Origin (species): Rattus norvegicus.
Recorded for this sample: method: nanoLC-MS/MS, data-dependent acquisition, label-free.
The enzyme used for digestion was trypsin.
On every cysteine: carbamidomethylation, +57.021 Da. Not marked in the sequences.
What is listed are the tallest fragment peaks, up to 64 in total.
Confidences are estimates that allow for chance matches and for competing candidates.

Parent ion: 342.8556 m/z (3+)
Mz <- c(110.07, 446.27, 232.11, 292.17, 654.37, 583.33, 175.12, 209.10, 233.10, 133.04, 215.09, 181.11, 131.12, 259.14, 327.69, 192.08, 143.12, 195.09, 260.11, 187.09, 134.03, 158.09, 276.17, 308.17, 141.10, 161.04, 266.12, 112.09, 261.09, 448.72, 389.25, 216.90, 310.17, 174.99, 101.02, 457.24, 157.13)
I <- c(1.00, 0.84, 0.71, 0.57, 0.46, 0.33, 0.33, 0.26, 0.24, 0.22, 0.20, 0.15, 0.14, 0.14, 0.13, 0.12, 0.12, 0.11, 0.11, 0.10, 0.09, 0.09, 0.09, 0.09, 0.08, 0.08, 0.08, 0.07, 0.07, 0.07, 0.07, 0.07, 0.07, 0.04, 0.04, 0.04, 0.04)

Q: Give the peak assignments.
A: 110.07: H immonium | 446.27: y4 | 232.11: int. CV-CO | 292.17: y5++ | 654.37: y6 | 583.33: y5 | 175.12: y1 | 209.10: int. AH | 133.04: C(cam) immonium | 181.11: int. AH-CO | 259.14: y2-NH3 | 327.69: y6++ | 195.09: int. HG | 260.11: int. CV | 158.09: y1-NH3 | 276.17: y2 | 308.17: int. VAH | 266.12: int. AHG | 112.09: R-NH3 immonium | 448.72: y8-NH3++ | 389.25: y3 | 457.24: y8++

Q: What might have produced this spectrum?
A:
1. LCVAHGITR (secure)

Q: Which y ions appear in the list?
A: y1, y2, y3, y4, y5, y6 and y8.

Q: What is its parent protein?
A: Alpha-2u globulin (Mup4l4, F7EMS3), residues 156 to 164; number of other genes with the same peptide: 5.

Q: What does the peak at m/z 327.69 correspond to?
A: That peak, m/z 327.69, is y6++: the last 6 residues (AHGITR), charge 2+.

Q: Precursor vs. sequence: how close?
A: With a calculated m/z of 342.8553, the error comes to +0.9 ppm.